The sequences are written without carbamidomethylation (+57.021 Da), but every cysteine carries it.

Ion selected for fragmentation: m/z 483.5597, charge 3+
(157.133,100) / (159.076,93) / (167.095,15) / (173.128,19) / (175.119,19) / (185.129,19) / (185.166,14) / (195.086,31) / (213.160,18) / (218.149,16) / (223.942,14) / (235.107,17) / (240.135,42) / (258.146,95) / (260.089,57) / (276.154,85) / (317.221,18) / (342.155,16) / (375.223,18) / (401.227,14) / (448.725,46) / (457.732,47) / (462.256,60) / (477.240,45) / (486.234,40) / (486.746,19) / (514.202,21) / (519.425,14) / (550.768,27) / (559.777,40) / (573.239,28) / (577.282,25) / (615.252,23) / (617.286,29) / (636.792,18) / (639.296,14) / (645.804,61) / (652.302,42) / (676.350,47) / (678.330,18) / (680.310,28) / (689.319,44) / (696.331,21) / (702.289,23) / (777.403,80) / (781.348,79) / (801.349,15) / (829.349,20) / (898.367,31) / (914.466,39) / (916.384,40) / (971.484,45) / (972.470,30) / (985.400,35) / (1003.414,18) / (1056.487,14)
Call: ASGDFGHTVDSVEK
Probability correct: 99%
Close rivals: none in contention
Modifications: none; Monoisotopic mass: 1447.6579 Da; Precursor mass error: -0.5 ppm; Share of listed intensity explained: 57%; Backbone bonds with an ion: 12 of 13; Precursor neutral mass: 1447.657 Da; Peptide ends: one end was not made by the enzyme; Residues whose order the peaks leave open: E13-K14
Fragment assignments:
276.154,y2
375.223,y3
462.256,y4
577.282,y5
676.350,y6
777.403,y7
914.466,y8
457.732,y8++
971.484,y9
486.234,y9++
559.777,y10++
617.286,y11++
645.804,y12++
689.319,y13++
159.076,b2
258.146,y2-H2O
448.725,y8-H2O++
477.240,y9-H2O++
550.768,y10-H2O++
636.792,y12-H2O++
680.310,y13-H2O++
195.086,int. GH
260.089,int. SGD
342.155,int. FGH

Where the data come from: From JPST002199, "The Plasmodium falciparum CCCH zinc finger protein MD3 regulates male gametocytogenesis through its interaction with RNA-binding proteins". Sample details: organism: Plasmodium falciparum. Digestion of the proteins employed trypsin. Fragmentation used: HCD.